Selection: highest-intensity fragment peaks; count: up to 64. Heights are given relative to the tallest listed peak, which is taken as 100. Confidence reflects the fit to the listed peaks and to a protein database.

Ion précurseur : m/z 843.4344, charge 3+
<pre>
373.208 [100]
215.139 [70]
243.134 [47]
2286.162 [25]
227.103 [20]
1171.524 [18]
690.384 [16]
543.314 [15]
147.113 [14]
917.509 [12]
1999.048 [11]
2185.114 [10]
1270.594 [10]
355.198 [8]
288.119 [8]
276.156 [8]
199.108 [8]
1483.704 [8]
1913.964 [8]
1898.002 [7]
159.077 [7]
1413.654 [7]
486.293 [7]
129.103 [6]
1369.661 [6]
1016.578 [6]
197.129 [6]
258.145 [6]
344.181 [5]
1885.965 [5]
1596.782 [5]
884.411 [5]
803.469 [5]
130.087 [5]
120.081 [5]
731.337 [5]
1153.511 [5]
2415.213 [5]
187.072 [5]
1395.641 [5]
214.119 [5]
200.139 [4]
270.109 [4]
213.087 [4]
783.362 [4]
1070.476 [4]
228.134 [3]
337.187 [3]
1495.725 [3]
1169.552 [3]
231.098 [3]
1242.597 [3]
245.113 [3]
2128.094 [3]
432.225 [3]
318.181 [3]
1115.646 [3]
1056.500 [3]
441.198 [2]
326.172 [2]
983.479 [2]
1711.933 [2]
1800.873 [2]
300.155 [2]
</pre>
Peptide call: LETGETGERPVEDVVNLFGLPEK
Conf.: 99%
Chemical formula: C111H178N28O39 | Theoretical neutral mass: 2527.2806 Da | Precursor mass error: +0.3 ppm | Bonds covered: 17 of 22 | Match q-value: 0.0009 | Order not shown by the fragments: G7-E8, R9-D13
What each peak is: 120.081 [F immonium], 129.103 [y1-H2O+], 130.087 [y1-NH3+], 147.113 [y1+], 159.077 [internal TG], 187.072 [internal GE], 197.129 [internal PV], 199.108 [internal PE-CO], 200.139 [internal NL-CO], 213.087 [internal ET-H2O], 214.119 [internal VN], 215.139 [a2+], 227.103 [internal PE], 228.134 [internal NL], 231.098 [internal ET], 243.134 [b2+], 258.145 [y2-H2O+], 270.109 [internal ETG-H2O], 276.156 [y2+], 288.119 [internal ETG], 318.181 [internal LFG], 326.172 [b3-H2O+], 344.181 [b3+], 355.198 [y3-H2O+], 373.208 [y3+], 432.225 [internal NLFG], 441.198 [internal PVED], 486.293 [y4+], 543.314 [y5+], 690.384 [y6+], 803.469 [y7+], 917.509 [y8+], 1016.578 [y9+], 1115.646 [y10+], 1395.641 [b13-H2O+], 1413.654 [b13+], 1711.933 [y15+], 1898.002 [y17+], 1999.048 [y18+], 2128.094 [y19+], 2185.114 [y20+], 2286.162 [y21+], 2415.213 [y22+]

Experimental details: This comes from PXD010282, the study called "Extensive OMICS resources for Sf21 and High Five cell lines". Species listed for the study: Spodoptera frugiperda and Trichoplusia ni. The sample: strain: Sf21; material: cells; extract: tryptic peptides, high pH reversed-phase prefractionated; method: MaxQuant Andromeda peak list, HCD FTMS. The proteins underwent trypsin digestion. Peaks come from MaxQuant's processed lists, in which most multiply charged fragments are given as 1+.